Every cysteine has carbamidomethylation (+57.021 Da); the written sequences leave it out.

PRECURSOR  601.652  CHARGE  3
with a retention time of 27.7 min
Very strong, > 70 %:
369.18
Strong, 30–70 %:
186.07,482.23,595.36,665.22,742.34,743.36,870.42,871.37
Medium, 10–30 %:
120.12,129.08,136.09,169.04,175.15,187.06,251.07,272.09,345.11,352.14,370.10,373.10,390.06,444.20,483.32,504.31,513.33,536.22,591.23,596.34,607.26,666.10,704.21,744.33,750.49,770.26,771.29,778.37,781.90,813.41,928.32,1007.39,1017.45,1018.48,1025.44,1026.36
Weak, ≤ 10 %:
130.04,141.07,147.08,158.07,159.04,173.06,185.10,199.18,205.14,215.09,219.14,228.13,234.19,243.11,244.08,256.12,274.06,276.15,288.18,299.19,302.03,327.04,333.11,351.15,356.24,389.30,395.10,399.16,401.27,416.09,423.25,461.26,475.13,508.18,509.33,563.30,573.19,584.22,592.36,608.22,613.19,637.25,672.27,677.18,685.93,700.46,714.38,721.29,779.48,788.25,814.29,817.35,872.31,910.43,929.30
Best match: HLDGIELPGTYYVGIR
Match confidence: near certain
Close rivals: none in contention
Intensity explained: 29%
Bonds covered: 12 of 15
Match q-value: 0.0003
Neutral mass: 1801.934 Da
Assigned peaks:
136.09 Y immonium
158.07 y1-NH3+
173.06 y3++
175.15 y1+
251.07 b2+
288.18 y2+
333.11 b6++
345.11 y3+
395.10 a4+
444.20 y4+
513.33 y9++
536.22 b5+
607.26 y5+
608.22 y5+ isotope
637.25 a6+
665.22 b6+
666.10 b6+ isotope
770.26 y6+
771.29 y6+ isotope
778.37 b7+
779.48 b7+ isotope
871.37 y7+
872.31 y7+ isotope
928.32 y8+
929.30 y8+ isotope
1025.44 y9+
1026.36 y9+ isotope

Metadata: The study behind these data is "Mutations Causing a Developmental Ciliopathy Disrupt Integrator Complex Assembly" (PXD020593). Species listed for the study: Drosophila melanogaster and Homo sapiens. Sample details: strain: S2. The proteins underwent trypsin digestion. Which instrument? Orbitrap Fusion. Low-resolution MS/MS; allow 0.5 m/z on fragment masses.